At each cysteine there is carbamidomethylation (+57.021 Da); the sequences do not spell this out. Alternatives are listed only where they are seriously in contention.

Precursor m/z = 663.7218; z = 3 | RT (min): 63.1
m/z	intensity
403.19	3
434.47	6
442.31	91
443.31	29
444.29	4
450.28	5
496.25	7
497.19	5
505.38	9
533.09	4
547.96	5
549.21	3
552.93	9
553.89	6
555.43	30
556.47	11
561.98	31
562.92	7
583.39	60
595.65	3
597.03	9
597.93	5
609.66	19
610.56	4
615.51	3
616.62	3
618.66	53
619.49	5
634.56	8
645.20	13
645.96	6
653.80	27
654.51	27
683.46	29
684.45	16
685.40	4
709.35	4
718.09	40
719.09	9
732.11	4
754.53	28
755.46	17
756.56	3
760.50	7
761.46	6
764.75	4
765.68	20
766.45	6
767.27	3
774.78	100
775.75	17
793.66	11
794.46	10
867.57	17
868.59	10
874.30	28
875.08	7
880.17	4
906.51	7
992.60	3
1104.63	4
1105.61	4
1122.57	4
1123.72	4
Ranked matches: {"ELPEAQRNALLAQIPLGR": "99%"}
PTMs: none; Calculated monoisotopic mass: 1988.1167 Da; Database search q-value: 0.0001; Residues whose order the peaks leave open: E1-L2, P3-A9, P15-R18
Fragment assignments:
442.31: y4
555.43: y5
683.46: y6
754.53: y7
867.57: y8
874.30: y16 2+
505.38: b9 2+
1122.57: b10
561.98: b10 2+
618.66: b11 2+
653.80: b12 2+
718.09: b13 2+
774.78: b14 2+
1104.63: b10-H2O
552.93: b10-H2O 2+
765.68: b14-H2O 2+
583.39: y11 2+ or y16 3+
443.31: y4 iso1
556.47: y5 iso1
684.45: y6 iso1
755.46: y7 iso1
868.59: y8 iso1

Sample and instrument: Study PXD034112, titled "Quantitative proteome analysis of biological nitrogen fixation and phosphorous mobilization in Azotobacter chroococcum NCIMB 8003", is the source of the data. Recorded for this sample: organism: Azotobacter chroococcum; strain: NCIMB 8003; material: cells. Proteolytic enzyme: trypsin. Mass spectrometer Orbitrap Fusion, fragmentation CID. Fragment m/z values are accurate only to about 0.5.